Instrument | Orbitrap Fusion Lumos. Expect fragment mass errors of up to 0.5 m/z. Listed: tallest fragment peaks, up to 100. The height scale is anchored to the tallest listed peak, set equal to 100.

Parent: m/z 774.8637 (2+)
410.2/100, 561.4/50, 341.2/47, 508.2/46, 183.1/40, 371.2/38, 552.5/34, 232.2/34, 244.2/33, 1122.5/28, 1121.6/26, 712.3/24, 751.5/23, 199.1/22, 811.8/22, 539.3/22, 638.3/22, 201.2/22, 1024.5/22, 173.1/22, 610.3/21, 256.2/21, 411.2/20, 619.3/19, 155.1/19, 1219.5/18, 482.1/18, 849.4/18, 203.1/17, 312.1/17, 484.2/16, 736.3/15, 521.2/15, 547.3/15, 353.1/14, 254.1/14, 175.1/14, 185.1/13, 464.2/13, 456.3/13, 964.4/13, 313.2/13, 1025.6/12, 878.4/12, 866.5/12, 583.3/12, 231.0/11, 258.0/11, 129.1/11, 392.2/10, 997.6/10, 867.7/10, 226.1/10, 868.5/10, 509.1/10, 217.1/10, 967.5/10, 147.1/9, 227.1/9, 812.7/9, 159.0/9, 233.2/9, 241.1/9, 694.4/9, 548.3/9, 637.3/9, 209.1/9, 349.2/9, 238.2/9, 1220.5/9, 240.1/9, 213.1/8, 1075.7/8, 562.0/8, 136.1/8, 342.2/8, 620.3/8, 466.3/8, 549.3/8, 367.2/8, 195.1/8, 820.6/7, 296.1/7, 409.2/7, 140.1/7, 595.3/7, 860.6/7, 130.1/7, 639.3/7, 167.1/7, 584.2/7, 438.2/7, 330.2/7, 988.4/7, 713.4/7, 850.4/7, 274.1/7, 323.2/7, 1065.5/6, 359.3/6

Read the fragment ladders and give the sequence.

From precursor m/z 774.8637 and charge 2+, the neutral mass comes to 1547.713 Da.

The y-ion series, read from the C-terminus, with a start of 19.018 (water plus a proton):
y1 147.1: +128.1 = K/Q
y2 244.2: +97.1 = P
y 411.2: +167.0 = a gap, left open
y 508.2: +97.0 = P
y 637.3: +129.1 = E
y 736.3: +99.0 = V
y 849.4: +113.1 = L/I
y 964.4: +115.0 = D
y 1065.5: +101.1 = T
y 1122.5: +57.0 = G
y 1219.5: +97.0 = P
Mass difference, last y ion to MH+: 329.2 = a gap, left open

b ions read from the N-terminal end; the starting point is a proton (1.007):
b2 201.2: +200.2 = maybe A + E, or C + P, or L/I + S, or T + V; order not shown
b3 330.2: +129.0 = E
b5 484.2: +154.0 = maybe G + P; order not shown

Combined: <200.2>EPGTDLVEP<167.0>P(K/Q). These steps give only the mass of each gap. L is written for L/I.

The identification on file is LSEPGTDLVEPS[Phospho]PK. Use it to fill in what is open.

LS weighs 200.116, for the gap of 200.2.
S[Phospho] weighs 166.998, for the gap of 167.0.
The peptide's calculated mass is 1547.712 Da.

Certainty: 0.99
Peaks accounted for: 129.1 y_1-18; 147.1 y_1; 173.1 a_2; 183.1 b_2-18; 201.2 b_2; 244.2 y_2; 312.1 b_3-18; 330.2 b_3; 409.2 b_4-18; 410.2 y_4-98; 411.2 y_3; 456.3 a_5; 466.3 b_5-18; 484.2 b_5; 508.2 y_4; 509.1 y_4 13C; 539.3 y_5-98; 561.4 y_11-98^2; 610.3 y_11^2; 619.3 y_5-18; 637.3 y_5; 638.3 y_6-98; 639.3 y_6-98 13C; 736.3 y_6; 751.5 y_7-98; 849.4 y_7; 850.4 y_7 13C; 866.5 y_8-98; 964.4 y_8; 967.5 y_9-98; 1065.5 y_9; 1121.6 y_11-98; 1122.5 y_10; 1219.5 y_11; 1220.5 y_11 13C